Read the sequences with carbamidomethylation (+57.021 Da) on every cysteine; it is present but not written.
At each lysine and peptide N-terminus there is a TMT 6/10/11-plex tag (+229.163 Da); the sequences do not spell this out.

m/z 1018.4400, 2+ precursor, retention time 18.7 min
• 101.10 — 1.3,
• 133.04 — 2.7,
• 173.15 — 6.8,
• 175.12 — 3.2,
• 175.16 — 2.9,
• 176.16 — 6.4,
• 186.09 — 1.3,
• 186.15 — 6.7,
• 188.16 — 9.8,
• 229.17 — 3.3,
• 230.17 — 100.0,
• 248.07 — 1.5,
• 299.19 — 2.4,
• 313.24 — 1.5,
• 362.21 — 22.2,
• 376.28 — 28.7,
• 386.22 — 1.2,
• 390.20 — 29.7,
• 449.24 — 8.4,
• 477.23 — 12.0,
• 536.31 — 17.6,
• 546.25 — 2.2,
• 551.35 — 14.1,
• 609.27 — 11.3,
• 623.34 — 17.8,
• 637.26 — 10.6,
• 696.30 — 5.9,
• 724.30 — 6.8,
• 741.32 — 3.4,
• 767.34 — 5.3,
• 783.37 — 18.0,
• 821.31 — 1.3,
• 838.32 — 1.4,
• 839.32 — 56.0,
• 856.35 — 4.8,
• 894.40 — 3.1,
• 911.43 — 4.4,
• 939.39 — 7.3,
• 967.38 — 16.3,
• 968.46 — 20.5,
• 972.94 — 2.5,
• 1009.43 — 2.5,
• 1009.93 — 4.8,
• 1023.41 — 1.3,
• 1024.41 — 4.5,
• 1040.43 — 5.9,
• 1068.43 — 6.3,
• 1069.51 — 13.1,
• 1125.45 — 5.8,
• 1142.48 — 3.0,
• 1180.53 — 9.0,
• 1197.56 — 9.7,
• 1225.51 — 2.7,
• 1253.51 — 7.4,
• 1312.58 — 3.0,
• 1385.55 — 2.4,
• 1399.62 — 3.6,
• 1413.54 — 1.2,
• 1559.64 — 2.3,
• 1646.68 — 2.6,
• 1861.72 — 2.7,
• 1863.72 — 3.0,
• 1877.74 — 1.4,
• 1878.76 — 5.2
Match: CSCSDQTGQCSCK
Match probability: 99%
Mods: only the fixed ones | Elemental formula: C71[13C]8H132N22[15N]2O30S4 | Monoisotopic mass: 2034.8633 Da | Mass error: +1.0 ppm | Cleavages seen: 12 of 12 | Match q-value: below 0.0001 | Protein: Laminin subunit alpha-2 (Lama2, Q60675) | Protein positions: 1121-1133 | Species: Mus musculus
Fragment ions: 376.28 (y(1)) | 536.31 (y(2)) | 623.34 (y(3)) | 783.37 (y(4)) | 911.43 (y(5)) | 968.46 (y(6)) | 1069.51 (y(7)) | 1197.56 (y(8)) | 1312.58 (y(9)) | 1399.62 (y(10)) | 1559.64 (y(11)) | 1646.68 (y(12)) | 390.20 (b(1)) | 477.23 (b(2)) | 637.26 (b(3)) | 724.30 (b(4)) | 839.32 (b(5)) | 967.38 (b(6)) | 1068.43 (b(7)) | 1125.45 (b(8)) | 1253.51 (b(9)) | 1413.54 (b(10)) | 894.40 (y(5)-NH3) | 1180.53 (y(8)-NH3) | 821.31 (b(5)-H2O) | 362.21 (a(1)) | 449.24 (a(2)) | 609.27 (a(3)) | 696.30 (a(4)) | 939.39 (a(6)) | 1040.43 (a(7)) | 1225.51 (a(9)) | 1385.55 (a(10)) | 1009.43 (p-H2O++) | 1009.93 (p-NH3++) | 186.09 (int GQ) | 248.07 (int SC) | 133.04 (C(cam) immonium) | 230.17 (tag ion)

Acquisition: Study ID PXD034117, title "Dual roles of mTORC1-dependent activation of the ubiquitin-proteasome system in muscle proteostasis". Origin (species): Mus musculus. Proteomics of mouse muscle with chronic mTORC1 stimulation through muscle-specific Tsc1 deletion, with or without PKB/Akt stimulation, compared with controls. The study tests how mTORC1 drives ubiquitin-proteasome system stimulation and muscle atrophy. Experimental condition: material: skeletal muscle. The digestion used trypsin. Measurements were performed with Q Exactive HF as the instrument.